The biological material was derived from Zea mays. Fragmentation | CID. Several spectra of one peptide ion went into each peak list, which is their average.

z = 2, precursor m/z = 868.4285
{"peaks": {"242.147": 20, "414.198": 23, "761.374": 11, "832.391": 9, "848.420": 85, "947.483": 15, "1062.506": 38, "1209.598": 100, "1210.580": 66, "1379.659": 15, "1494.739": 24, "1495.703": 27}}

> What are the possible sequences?
1. IQDGIFDVSNESNGIK [99%]

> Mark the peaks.
m/z 242.147: b2
m/z 414.198: b4
m/z 761.374: y7
m/z 848.420: y8
m/z 947.483: y9
m/z 1062.506: y10
m/z 1209.598: y11
m/z 1379.659: y13
m/z 1494.739: y14

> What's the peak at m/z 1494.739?
m/z 1494.739 is y14: the last 14 residues (DGIFDVSNESNGIK), charge 1+.

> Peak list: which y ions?
y7, y8, y9, y10, y11, y13 and y14.

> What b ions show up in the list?
b2 and b4.